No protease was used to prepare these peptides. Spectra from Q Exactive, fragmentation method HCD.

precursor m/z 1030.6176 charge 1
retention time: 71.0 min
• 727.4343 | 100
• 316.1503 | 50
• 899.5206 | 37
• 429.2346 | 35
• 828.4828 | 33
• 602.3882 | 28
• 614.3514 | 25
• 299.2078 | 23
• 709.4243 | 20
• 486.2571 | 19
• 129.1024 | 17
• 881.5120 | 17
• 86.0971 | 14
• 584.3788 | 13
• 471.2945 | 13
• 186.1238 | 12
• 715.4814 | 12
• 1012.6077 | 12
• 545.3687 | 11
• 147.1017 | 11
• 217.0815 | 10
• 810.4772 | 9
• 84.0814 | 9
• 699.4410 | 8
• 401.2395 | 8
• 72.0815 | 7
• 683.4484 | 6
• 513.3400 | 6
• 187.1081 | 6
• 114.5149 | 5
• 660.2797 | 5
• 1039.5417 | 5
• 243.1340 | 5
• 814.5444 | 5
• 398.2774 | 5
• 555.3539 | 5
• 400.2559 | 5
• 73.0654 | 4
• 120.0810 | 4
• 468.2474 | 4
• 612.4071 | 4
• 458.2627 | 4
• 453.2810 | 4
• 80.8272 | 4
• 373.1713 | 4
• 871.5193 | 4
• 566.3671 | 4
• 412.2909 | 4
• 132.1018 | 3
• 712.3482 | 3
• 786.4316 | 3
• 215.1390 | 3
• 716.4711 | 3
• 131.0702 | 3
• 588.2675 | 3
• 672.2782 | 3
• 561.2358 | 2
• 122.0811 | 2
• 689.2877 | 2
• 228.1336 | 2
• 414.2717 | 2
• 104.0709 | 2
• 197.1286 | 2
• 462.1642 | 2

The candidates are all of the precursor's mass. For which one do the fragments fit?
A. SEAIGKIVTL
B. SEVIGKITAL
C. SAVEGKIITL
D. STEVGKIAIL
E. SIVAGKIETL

(B)
Matching the b and y ions to the spectrum gives 4 for A, 12 for B, 2 for C, 3 for D and 2 for E.

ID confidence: high, 99%
Explained peaks: 72.08 [imm(V)], 84.08 [imm(K-NH3)], 86.10 [imm(L/I)], 132.10 [y1], 186.12 [int GK], 197.13 [int IT-H2O], 215.14 [int IT], 217.08 [b2], 299.21 [int IGK], 316.15 [b3], 398.28 [int VIGK], 400.26 [int GKIT], 401.24 [a4], 412.29 [int IGKI], 414.27 [int KITA], 429.23 [b4], 458.26 [a5], 468.25 [b5-H2O], 486.26 [b5], 545.37 [y5], 584.38 [y6-H2O], 602.39 [y6], 614.35 [b6], 699.44 [a7], 709.42 [b7-H2O], 727.43 [b7], 810.48 [b8-H2O], 814.54 [y8], 828.48 [b8], 881.51 [b9-H2O], 899.52 [b9], 1012.61 [p-H2O]